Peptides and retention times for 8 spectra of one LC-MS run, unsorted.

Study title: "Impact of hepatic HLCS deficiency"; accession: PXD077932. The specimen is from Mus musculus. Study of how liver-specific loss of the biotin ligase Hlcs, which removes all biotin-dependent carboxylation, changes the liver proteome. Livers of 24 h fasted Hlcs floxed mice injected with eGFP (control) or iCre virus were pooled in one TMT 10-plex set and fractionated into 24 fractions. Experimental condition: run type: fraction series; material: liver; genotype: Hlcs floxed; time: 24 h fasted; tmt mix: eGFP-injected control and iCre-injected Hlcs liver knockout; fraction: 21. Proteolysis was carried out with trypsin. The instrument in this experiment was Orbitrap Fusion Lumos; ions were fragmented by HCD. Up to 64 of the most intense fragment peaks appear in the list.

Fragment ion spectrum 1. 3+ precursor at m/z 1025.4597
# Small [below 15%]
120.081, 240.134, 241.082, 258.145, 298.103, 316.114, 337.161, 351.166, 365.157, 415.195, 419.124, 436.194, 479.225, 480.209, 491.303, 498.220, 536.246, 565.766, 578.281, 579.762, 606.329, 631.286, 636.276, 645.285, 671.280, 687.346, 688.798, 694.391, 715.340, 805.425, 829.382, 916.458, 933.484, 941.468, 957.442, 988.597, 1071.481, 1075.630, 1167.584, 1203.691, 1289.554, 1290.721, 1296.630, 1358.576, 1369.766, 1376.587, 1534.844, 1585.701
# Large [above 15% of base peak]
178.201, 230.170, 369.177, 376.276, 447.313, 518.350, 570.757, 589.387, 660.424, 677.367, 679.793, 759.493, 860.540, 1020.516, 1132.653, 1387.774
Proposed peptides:
#1 [TMT6plex]-STC[Carbamidomethyl]HNQNSMSIC[Carbamidomethyl]EEFSQQADDK[TMT6plex] | 99%
Labelled peaks:
ion	m/z
y1+ +K[TMT6plex]	376.276
y2+ +D	491.303
y3+ +D	606.329
y4+ +A	677.367
y5+ +Q	805.425
y6+ +Q	933.484
y7+ +S	1020.516
y8+ +F	1167.584
y9+ +E	1296.630
y11+ +C[Carbamidomethyl]E	1585.701
b3+ +[TMT6plex]-STC[Carbamidomethyl]	578.281
b4+ +H	715.340
b5+ +N	829.382
b5++	415.195
b6+ +Q	957.442
b6++	479.225
b7+ +N	1071.481
b7++	536.246
b8++ +S	579.762
b9+ +M	1289.554
b9++	645.285
b10+ +S	1376.587
b10++	688.798
y6-NH3+	916.458
b8-H2O++	570.757
b9-H2O++	636.276
b10-H2O+	1358.576
b10-H2O++	679.793
a4+	687.346
internal-C[Carbamidomethyl]EE	419.124
imm F	120.081
whole tag	230.170
Elution time: 53.7 minutes

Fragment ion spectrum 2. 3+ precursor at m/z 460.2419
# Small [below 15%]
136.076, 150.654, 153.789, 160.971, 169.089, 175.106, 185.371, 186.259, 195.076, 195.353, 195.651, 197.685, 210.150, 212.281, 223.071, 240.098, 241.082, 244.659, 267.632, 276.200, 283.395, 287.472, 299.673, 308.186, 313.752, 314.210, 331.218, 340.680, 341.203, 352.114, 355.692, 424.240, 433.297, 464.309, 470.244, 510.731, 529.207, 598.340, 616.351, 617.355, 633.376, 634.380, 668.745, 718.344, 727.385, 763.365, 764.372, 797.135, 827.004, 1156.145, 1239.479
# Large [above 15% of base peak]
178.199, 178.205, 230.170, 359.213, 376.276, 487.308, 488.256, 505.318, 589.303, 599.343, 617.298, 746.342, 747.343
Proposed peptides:
#1 [TMT6plex]-EEEEQEK[TMT6plex] | 98%
Labelled peaks:
ion	m/z
y1+ +K[TMT6plex]	376.276
y2+ +E	505.318
y3+ +Q	633.376
b1+ +[TMT6plex]-E	359.213
b2+ +E	488.256
b3+ +E	617.298
b4+ +E	746.342
y2-H2O+	487.308
y3-NH3+	616.351
y3-H2O++	308.186
b2-H2O+	470.244
a1+	331.218
a3+	589.303
a4+	718.344
whole tag	230.170
Elution time: 21.7 minutes

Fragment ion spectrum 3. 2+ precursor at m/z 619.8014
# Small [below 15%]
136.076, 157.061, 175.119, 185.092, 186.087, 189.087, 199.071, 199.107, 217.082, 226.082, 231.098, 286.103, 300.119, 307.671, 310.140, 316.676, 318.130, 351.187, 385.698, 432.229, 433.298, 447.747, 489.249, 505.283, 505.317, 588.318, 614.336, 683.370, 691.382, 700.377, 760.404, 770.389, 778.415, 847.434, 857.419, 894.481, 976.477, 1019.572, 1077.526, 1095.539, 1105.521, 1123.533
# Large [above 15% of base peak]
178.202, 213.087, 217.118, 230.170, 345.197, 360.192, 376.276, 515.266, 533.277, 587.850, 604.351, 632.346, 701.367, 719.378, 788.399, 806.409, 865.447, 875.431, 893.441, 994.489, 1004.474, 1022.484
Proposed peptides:
#1 [TMT6plex]-DSTVSSSETP | 99%
Labelled peaks:
ion	m/z
y2+ +TP	217.118
b1+ +[TMT6plex]-D	345.197
b2+ +S	432.229
b3+ +T	533.277
b4+ +V	632.346
b5+ +S	719.378
b6+ +S	806.409
b7+ +S	893.441
b8+ +E	1022.484
b9+ +T	1123.533
y2-H2O+	199.107
b3-H2O+	515.266
b4-H2O+	614.336
b5-H2O+	701.367
b6-H2O+	788.399
b7-H2O+	875.431
b8-H2O+	1004.474
b9-H2O+	1105.521
a3+	505.283
a4+	604.351
a5+	691.382
a6+	778.415
a7+	865.447
a8+	994.489
a9+	1095.539
internal-ST	189.087
internal-SE-H2O	199.071
internal-ET-H2O	213.087
internal-SE	217.082
internal-ET	231.098
internal-SET-H2O	300.119
internal-SET	318.130
whole tag	230.170
Elution time: 28.6 minutes

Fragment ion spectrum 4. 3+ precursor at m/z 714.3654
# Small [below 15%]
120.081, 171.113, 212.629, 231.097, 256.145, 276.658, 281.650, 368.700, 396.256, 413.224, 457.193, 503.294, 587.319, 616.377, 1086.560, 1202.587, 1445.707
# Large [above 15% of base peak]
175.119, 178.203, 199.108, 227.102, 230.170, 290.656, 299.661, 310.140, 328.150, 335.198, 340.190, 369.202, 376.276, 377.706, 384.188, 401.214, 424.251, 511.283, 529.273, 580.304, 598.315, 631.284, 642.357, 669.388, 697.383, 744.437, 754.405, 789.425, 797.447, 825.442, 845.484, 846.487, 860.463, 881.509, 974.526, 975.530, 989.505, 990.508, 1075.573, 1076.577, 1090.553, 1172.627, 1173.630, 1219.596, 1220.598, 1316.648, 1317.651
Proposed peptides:
#1 [TMT6plex]-GHSSVGAPETEAFLQPER | 99%
Labelled peaks:
ion	m/z
y1+ +R	175.119
y3+ +PE	401.214
y4+ +Q	529.273
y5+ +L	642.357
y6+ +F	789.425
y7+ +A	860.463
y8+ +E	989.505
y9+ +T	1090.553
y10+ +E	1219.596
y11+ +P	1316.648
b2+ +[TMT6plex]-GH	424.251
b2++	212.629
b3+ +S	511.283
b3++	256.145
b4+ +S	598.315
b4++	299.661
b5+ +V	697.383
b6+ +G	754.405
b6++	377.706
b7+ +A	825.442
b7++	413.224
y3-NH3+	384.188
b4-H2O+	580.304
b4-H2O++	290.656
b5-H2O++	340.190
b6-H2O++	368.700
a2+	396.256
a5+	669.388
a7+	797.447
internal-PE-CO	199.108
internal-PE	227.102
internal-ET	231.097
internal-PET-H2O	310.140
internal-PET	328.150
internal-PETE	457.193
imm F	120.081
whole tag	230.170
y10+ isotope	1220.598
Elution time: 51.2 minutes

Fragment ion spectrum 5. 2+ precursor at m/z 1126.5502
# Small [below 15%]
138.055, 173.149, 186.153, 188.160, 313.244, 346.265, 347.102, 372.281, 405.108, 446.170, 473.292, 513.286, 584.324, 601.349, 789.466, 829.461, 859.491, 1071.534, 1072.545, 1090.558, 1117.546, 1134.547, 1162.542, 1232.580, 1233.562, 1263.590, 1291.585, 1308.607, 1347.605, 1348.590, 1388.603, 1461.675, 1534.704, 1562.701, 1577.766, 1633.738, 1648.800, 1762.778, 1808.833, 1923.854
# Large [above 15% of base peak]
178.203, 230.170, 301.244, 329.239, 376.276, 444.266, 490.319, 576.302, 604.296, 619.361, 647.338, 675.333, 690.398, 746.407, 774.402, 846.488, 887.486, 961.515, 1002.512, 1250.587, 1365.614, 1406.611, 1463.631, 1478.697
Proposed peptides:
#1 [TMT6plex]-VDC[Carbamidomethyl]AVLDC[Carbamidomethyl]EDGVAENK[TMT6plex] | 99%
Labelled peaks:
ion	m/z
y1+ +K[TMT6plex]	376.276
y2+ +N	490.319
y3+ +E	619.361
y4+ +A	690.398
y5+ +V	789.466
y6+ +G	846.488
y7+ +D	961.515
y8+ +E	1090.558
y9+ +C[Carbamidomethyl]	1250.587
y10+ +D	1365.614
y11+ +L	1478.697
y12+ +V	1577.766
y13+ +A	1648.800
y14+ +C[Carbamidomethyl]	1808.833
y15+ +D	1923.854
b1+ +[TMT6plex]-V	329.239
b2+ +D	444.266
b3+ +C[Carbamidomethyl]	604.296
b4+ +A	675.333
b5+ +V	774.402
b6+ +L	887.486
b7+ +D	1002.512
b8+ +C[Carbamidomethyl]	1162.542
b9+ +E	1291.585
b10+ +D	1406.611
b11+ +G	1463.631
b12+ +V	1562.701
b13+ +A	1633.738
b14+ +E	1762.778
y2-NH3+	473.292
y3-H2O+	601.349
y6-NH3+	829.461
y8-H2O+	1072.545
y9-H2O+	1232.580
y9-NH3+	1233.562
y10-H2O+	1347.605
y10-NH3+	1348.590
y11-NH3+	1461.675
b10-H2O+	1388.603
a1+	301.244
a3+	576.302
a4+	647.338
a5+	746.407
a6+	859.491
a8+	1134.547
a9+	1263.590
a12+	1534.704
prec-H2O++	1117.546
internal-DC[Carbamidomethyl]A	347.102
internal-DC[Carbamidomethyl]E	405.108
internal-DC[Carbamidomethyl]AV	446.170
whole tag	230.170
Elution time: 56.9 minutes

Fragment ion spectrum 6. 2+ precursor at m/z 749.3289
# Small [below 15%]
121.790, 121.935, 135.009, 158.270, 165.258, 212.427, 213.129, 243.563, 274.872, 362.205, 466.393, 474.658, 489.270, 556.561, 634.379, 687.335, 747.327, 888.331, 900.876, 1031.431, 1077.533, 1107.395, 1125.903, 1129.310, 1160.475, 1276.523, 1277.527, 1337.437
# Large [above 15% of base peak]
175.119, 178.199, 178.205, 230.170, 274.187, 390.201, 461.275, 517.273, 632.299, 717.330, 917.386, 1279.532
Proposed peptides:
#1 [TMT6plex]-C[Carbamidomethyl]VM[Oxidation]DDDNEVR | 99%
Labelled peaks:
ion	m/z
y1+ +R	175.119
y2+ +V	274.187
y4+ +NE	517.273
y5+ +D	632.299
y6+ +D	747.327
b1+ +[TMT6plex]-C[Carbamidomethyl]	390.201
b2+ +V	489.270
b4-CH4SO+	687.335
b6-CH4SO+	917.386
b7-CH4SO+	1031.431
b8-CH4SO+	1160.475
a1+	362.205
a2+	461.275
prec-CH4SO++	717.330
whole tag	230.170
Elution time: 24.9 minutes

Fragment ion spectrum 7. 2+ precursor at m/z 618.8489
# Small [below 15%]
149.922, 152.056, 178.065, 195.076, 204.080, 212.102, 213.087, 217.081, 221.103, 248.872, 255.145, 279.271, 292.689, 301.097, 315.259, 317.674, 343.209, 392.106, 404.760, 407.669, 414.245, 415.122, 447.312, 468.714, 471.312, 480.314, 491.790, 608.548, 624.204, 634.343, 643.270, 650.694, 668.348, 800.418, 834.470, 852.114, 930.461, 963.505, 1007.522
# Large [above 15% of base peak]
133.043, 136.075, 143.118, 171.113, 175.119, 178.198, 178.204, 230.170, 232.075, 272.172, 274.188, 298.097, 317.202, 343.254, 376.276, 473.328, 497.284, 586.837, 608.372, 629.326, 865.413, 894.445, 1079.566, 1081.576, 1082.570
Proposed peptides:
#1 [TMT6plex]-LHQPEEVR | 98%
Labelled peaks:
ion	m/z
y1+ +R	175.119
y2+ +V	274.188
y5+ +PEE	629.326
y7+ +HQ	894.445
b1+ +[TMT6plex]-L	343.254
b2+ +H	480.314
b3+ +Q	608.372
b5+ +PE	834.470
b6+ +E	963.505
a1+	315.259
whole tag	230.170
Elution time: 25.7 minutes

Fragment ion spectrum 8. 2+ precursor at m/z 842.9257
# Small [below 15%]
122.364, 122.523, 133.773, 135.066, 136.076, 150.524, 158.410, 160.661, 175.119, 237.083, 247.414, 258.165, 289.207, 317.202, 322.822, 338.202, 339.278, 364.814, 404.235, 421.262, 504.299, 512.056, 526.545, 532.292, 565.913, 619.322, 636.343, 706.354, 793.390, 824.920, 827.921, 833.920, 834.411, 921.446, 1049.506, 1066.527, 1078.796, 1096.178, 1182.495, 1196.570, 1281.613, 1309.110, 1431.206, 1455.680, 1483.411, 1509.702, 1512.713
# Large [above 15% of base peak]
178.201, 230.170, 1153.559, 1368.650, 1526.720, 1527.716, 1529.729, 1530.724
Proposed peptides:
#1 [TMT6plex]-SSQSSSQQFSGIGR | 99%
Labelled peaks:
ion	m/z
y1+ +R	175.119
y6+	636.343
y10+	1066.527
y11+ +S	1153.559
y12+ +Q	1281.613
y13+ +S	1368.650
b1+ +[TMT6plex]-S	317.202
b2+ +S	404.235
b3+ +Q	532.292
b4+ +S	619.322
b5+ +S	706.354
b6+ +S	793.390
b7+ +Q	921.446
b8+ +Q	1049.506
b9+ +F	1196.570
a1+	289.207
a3+	504.299
prec-H2O++	833.920
prec-NH3++	834.411
whole tag	230.170
Elution time: 34.4 minutes